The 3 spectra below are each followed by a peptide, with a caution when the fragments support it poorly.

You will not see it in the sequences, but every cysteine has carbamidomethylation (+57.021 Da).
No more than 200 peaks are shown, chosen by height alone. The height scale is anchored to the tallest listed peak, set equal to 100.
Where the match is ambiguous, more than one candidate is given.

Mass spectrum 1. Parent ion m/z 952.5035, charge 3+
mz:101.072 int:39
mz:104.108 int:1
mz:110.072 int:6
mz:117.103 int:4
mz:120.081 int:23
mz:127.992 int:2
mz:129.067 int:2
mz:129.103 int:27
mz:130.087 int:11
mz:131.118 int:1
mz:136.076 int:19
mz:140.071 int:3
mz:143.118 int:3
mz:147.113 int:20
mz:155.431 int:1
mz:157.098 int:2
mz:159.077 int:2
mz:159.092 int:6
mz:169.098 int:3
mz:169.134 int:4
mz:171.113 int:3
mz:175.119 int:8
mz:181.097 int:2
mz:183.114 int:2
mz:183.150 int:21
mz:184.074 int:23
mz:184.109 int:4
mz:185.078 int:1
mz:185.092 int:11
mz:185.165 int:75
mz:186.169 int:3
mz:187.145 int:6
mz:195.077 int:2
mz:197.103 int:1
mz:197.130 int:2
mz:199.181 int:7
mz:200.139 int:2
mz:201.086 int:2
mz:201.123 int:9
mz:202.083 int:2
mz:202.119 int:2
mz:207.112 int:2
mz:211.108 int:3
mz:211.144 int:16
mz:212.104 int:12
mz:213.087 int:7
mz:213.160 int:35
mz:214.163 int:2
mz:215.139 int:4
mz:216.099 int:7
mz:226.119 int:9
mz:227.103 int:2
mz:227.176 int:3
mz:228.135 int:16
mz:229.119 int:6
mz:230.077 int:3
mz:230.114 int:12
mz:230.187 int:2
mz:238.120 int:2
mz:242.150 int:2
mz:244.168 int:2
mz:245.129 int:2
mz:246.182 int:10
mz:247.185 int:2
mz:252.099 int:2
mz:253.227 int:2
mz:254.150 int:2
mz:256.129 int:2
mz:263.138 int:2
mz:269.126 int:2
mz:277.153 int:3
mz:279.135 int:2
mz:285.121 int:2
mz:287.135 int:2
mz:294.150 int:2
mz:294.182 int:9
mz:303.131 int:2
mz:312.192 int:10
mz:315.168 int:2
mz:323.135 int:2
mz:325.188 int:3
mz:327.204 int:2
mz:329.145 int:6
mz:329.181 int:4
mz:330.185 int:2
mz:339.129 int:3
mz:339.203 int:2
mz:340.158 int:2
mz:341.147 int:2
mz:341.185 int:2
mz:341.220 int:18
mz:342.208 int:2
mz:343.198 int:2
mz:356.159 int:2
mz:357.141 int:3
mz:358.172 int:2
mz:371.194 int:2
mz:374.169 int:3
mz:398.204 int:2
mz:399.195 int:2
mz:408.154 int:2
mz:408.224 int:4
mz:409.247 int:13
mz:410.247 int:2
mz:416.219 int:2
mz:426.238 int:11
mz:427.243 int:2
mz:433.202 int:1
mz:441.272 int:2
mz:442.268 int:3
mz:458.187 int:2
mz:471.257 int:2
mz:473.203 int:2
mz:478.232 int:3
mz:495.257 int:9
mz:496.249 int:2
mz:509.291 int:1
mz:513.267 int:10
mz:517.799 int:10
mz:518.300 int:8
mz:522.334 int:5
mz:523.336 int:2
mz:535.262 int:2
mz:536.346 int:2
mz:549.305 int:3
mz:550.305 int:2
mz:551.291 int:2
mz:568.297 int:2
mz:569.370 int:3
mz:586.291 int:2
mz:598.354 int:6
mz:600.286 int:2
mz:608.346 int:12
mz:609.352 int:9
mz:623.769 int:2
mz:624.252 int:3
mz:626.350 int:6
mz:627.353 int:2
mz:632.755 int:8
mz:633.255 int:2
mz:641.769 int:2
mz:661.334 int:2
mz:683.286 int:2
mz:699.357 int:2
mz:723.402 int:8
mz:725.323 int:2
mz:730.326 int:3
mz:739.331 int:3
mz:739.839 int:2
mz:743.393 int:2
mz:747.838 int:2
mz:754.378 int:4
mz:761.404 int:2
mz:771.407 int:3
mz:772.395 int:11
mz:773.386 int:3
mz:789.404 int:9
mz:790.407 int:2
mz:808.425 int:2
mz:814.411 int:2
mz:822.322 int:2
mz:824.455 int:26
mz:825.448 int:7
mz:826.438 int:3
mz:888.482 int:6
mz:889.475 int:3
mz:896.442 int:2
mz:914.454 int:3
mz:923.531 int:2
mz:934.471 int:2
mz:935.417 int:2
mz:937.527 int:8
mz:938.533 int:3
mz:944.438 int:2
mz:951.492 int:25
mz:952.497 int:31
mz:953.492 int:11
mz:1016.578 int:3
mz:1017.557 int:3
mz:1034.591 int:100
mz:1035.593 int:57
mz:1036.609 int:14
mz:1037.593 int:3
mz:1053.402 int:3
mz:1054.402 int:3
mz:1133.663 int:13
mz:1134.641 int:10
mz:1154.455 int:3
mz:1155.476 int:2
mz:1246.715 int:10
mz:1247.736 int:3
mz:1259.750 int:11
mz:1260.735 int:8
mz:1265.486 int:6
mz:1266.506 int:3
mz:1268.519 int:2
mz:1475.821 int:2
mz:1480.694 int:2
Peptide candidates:
  IVQTGSSSFDDNKDILVPLTNSLYVK picked at isotope +2 (0.85)
  IVQTGSSSFDDN(deam)KDILVPLTNSLYVK picked at isotope +1 (0.05)
PTMs: none
Protein's organism: Neurospora crassa
Assigned peaks for the leading candidate:
147.113  y1+
246.182  y2+
409.247  y3+
522.334  y4+
723.402  y6+
824.455  y7+
937.527  y8+
1034.591  y9+
517.799  y9++
1133.663  y10+
213.160  b2+
341.220  b3+
442.268  b4+
747.838  b14++
129.103  y1-H2O+
130.087  y1-NH3+
1016.578  y9-H2O+
1017.557  y9-NH3+
509.291  y9-NH3++
739.331  b14-NH3++
185.165  a2+
159.077  internal-TG
169.134  internal-VP-CO
183.114  internal-SL-H2O
183.150  internal-PL-CO
184.074  internal-NS-H2O
187.145  internal-LT-CO
197.130  internal-VP
199.181  internal-IL-CO
200.139  internal-VQ-CO
201.123  internal-SL
202.083  internal-NS
202.119  internal-QT-CO
211.144  internal-PL
212.104  internal-QT-H2O
215.139  internal-LT
216.099  internal-TN
227.176  internal-IL
228.135  internal-VQ
229.119  internal-DI
230.077  internal-DN
230.114  internal-QT
263.138  internal-YV
269.126  internal-QTG-H2O
277.153  internal-LY
285.121  internal-TNS-H2O
287.135  internal-QTG
294.182  internal-PLT-H2O
303.131  internal-TNS
312.192  internal-PLT
315.168  internal-NSL
329.181  internal-VQT
358.172  internal-DNK
374.169  internal-QTGS
426.238  internal-PLTN
441.272  internal-DILV
471.257  internal-NKDI
473.203  internal-DDNK
478.232  internal-NSLY
513.267  internal-PLTNS
626.350  internal-PLTNSL
101.072  imm. Q
120.081  imm. F
136.076  imm. Y
185.078  internal-NS-H2O M+1
186.169  a2+ M+1
214.163  b2+ M+1
247.185  y2+ M+1
330.185  internal-VQT M+1
410.247  y3+ M+1
427.243  internal-PLTN M+1
518.300  y9++ M+1
523.336  y4+ M+1
627.353  internal-PLTNSL M+1
739.839  b14-NH3++ M+1
938.533  y8+ M+1
1035.593  y9+ M+1

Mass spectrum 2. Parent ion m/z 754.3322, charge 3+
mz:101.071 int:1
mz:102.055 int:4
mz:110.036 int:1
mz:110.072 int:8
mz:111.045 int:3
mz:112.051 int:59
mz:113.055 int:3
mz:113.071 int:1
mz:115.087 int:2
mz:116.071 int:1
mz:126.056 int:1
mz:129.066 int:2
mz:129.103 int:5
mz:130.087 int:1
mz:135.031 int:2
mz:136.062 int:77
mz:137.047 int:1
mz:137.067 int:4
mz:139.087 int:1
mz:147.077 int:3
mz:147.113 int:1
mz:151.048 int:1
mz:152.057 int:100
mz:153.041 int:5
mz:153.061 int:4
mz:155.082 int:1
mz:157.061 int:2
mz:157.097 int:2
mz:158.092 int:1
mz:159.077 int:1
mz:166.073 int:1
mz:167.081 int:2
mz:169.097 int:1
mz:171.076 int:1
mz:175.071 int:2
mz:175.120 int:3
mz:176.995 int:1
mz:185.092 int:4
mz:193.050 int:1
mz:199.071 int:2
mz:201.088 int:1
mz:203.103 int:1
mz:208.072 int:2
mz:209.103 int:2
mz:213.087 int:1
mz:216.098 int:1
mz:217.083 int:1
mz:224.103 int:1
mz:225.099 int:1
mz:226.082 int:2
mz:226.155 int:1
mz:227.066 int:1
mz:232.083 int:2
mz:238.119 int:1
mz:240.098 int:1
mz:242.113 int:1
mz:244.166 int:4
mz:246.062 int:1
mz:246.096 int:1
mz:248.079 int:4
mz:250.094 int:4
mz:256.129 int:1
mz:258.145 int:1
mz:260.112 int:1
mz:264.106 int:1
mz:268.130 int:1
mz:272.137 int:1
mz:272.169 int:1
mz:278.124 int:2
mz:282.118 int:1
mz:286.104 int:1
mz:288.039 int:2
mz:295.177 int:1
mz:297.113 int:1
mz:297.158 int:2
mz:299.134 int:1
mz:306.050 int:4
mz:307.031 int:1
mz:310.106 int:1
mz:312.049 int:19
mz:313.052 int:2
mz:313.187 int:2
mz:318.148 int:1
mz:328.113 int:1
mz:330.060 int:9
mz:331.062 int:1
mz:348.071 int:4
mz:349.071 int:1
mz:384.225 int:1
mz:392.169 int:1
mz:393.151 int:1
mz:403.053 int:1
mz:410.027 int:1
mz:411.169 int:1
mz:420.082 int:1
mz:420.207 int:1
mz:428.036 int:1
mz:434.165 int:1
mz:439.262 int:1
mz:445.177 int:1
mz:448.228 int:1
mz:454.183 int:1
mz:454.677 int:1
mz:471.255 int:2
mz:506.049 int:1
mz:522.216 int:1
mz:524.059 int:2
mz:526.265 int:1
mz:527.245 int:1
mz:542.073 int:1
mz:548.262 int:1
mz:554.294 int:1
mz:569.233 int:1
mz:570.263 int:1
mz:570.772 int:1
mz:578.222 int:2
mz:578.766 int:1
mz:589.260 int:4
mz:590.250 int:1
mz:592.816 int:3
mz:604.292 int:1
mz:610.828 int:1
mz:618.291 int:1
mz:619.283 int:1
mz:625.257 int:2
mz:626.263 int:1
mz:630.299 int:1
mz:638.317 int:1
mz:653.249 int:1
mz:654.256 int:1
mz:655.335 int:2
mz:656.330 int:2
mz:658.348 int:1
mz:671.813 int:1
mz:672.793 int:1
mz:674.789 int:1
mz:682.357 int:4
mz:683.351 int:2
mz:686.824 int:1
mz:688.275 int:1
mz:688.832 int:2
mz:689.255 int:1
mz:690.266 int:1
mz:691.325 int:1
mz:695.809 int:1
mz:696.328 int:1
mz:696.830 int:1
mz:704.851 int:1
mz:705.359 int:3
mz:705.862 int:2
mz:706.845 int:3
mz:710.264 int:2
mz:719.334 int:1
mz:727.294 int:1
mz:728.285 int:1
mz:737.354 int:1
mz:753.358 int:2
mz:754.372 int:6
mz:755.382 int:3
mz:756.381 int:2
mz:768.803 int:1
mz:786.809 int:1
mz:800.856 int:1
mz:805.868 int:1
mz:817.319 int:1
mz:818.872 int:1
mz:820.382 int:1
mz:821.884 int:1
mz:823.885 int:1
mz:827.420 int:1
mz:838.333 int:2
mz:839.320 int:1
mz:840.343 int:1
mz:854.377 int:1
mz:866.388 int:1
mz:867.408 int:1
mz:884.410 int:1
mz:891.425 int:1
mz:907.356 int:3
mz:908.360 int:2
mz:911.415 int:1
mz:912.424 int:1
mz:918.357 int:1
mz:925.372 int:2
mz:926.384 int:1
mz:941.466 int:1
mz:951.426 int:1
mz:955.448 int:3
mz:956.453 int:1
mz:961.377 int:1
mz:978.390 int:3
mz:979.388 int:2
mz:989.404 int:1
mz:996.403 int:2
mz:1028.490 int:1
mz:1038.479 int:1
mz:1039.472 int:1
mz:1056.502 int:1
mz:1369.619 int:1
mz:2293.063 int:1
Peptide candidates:
  SSEERPPTATTNATTM(ox)SAS(ph)PK picked at isotope +1 (0.80)
  SSEERPPTATTNATTM(ox)S(ph)ASPK picked at isotope +1 (0.05)
Protein's organism: Neurospora crassa
Assigned peaks for the leading candidate:
147.113  y1+
244.166  y2+
411.169  y3+
569.233  y5+
817.319  y7+
918.357  y8+
989.404  y9+
175.071  b2+
589.260  b5+
884.410  b8+
955.448  b9+
1056.502  b10+
671.813  b13++
129.103  y1-H2O+
130.087  y1-NH3+
226.155  y2-H2O+
313.187  y3-H3PO4+
393.151  y3-H2O+
157.097  y3-H3PO4++
384.225  y4-H3PO4+
471.255  y5-H3PO4+
618.291  y6-H3PO4+
719.334  y7-H3PO4+
820.382  y8-H3PO4+
891.425  y9-H3PO4+
604.292  y12-H3PO4++
157.061  b2-H2O+
286.104  b3-H2O+
866.388  b8-H2O+
1038.479  b10-H2O+
570.263  b11-H2O++
570.772  b11-NH3++
147.077  a2+
102.055  imm. E
956.453  b9+ M+1

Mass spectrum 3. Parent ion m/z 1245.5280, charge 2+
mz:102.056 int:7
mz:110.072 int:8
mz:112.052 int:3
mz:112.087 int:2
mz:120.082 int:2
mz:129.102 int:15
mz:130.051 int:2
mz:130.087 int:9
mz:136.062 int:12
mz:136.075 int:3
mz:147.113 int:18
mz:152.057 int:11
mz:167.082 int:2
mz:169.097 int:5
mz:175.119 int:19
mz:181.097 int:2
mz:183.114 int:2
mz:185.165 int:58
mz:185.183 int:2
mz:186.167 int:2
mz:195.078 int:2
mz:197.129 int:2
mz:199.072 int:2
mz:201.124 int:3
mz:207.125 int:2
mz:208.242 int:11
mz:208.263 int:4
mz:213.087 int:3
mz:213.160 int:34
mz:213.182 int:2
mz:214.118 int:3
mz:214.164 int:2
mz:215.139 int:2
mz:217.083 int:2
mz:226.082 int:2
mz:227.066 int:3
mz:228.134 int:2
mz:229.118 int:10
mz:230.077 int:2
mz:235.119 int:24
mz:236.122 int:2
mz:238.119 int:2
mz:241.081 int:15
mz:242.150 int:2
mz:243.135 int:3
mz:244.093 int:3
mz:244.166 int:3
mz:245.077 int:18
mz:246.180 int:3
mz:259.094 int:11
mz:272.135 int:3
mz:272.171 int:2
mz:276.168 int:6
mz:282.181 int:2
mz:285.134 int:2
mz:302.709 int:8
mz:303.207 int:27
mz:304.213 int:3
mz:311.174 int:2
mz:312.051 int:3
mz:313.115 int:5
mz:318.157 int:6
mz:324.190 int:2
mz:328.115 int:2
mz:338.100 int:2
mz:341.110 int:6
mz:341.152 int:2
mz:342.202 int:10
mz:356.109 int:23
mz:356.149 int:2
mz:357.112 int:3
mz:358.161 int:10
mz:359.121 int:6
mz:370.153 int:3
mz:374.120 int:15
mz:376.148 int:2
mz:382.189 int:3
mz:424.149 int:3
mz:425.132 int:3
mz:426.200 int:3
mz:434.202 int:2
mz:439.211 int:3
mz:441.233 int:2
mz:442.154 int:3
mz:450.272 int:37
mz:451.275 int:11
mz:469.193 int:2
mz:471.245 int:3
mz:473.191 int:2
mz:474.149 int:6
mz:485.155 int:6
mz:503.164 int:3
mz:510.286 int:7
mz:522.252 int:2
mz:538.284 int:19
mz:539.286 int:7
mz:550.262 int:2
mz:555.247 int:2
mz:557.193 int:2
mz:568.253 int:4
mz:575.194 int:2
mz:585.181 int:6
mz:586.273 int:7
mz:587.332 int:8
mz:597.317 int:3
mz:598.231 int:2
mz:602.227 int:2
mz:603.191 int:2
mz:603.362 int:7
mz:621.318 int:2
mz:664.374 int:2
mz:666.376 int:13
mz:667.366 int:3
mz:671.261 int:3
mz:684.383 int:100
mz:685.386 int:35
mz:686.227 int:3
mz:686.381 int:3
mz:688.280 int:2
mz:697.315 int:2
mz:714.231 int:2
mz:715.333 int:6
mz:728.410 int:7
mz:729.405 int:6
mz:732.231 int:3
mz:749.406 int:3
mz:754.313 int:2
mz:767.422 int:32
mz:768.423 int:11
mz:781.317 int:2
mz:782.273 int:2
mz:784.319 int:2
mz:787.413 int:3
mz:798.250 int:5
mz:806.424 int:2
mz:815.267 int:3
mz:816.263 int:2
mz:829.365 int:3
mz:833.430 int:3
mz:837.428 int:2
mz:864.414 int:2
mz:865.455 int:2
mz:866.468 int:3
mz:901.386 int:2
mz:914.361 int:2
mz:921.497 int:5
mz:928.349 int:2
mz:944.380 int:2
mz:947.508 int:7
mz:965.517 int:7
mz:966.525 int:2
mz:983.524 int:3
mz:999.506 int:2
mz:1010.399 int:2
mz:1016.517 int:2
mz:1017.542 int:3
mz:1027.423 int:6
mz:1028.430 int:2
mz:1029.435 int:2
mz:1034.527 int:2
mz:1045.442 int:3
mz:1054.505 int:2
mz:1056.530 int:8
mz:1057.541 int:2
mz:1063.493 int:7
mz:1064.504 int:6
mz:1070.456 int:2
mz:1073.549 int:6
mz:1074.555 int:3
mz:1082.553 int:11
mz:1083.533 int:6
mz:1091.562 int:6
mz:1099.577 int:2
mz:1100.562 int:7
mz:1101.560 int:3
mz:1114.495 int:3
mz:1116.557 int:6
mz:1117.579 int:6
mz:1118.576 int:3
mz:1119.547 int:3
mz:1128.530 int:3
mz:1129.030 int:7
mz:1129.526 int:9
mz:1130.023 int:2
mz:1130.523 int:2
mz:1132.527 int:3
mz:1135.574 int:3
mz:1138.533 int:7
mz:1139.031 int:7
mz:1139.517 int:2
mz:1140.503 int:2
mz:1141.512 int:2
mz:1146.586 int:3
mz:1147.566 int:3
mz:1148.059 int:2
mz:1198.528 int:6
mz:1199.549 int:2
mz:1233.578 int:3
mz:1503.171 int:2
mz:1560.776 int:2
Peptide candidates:
  LVEEDENDTITS(ph)PTT(ph)PHFGVK picked at isotope +1 (0.80)
  LVEEDENDTIT(ph)SPTT(ph)PHFGVK picked at isotope +1 (0.15)
Protein's organism: Neurospora crassa
Assigned peaks for the leading candidate:
147.113  y1+
246.180  y2+
303.207  y3+
450.272  y4+
587.332  y5+
684.383  y6+
1063.493  y9+
213.160  b2+
342.202  b3+
471.245  b4+
586.273  b5+
829.365  b7+
944.380  b8+
1045.442  b9+
129.102  y1-H2O+
130.087  y1-NH3+
667.366  y6-NH3+
767.422  y7-H3PO4+
965.517  y9-H3PO4+
1132.527  y10-H3PO4+
1233.578  y11-H3PO4+
324.190  b3-H2O+
1027.423  b9-H2O+
1140.503  b10-H2O+
185.165  a2+
197.129  internal-TI-H2O
199.072  internal-DT-H2O
201.124  internal-VE-CO
207.125  internal-PH-CO
215.139  internal-TI
217.083  internal-DT
226.082  internal-EN-H2O
227.066  internal-ED-H2O
229.118  internal-VE
230.077  internal-ND
235.119  internal-PH
241.081  internal-EE-H2O
244.093  internal-EN
245.077  internal-ED
259.094  internal-EE
285.134  internal-HF
341.110  internal-DEN-H2O
356.109  internal-EED-H2O
358.161  internal-VEE
359.121  internal-DEN
374.120  internal-EED
382.189  internal-PHF
439.211  internal-PHFG
473.191  internal-VEED
474.149  internal-DEND
503.164  internal-EEDE
102.056  imm. E
110.072  imm. H
120.082  imm. F
186.167  a2+ M+1
214.164  b2+ M+1
236.122  internal-PH M+1
304.213  y3+ M+1
357.112  internal-EED-H2O M+1
451.275  y4+ M+1
685.386  y6+ M+1
768.423  y7-H3PO4+ M+1
966.525  y9-H3PO4+ M+1
1028.430  b9-H2O+ M+1
1029.435  b9-H2O+ M+2
1064.504  y9+ M+1
1141.512  b10-H2O+ M+1

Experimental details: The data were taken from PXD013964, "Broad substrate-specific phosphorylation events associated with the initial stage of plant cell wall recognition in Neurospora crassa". Source organism: Neurospora crassa. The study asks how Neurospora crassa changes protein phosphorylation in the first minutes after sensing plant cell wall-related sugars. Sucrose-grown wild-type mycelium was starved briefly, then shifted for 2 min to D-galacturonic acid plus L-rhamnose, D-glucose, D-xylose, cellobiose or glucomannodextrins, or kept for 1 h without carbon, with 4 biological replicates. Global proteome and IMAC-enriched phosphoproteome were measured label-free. Digestion was done with trypsin. Tandem mass spectra were obtained on Q Exactive.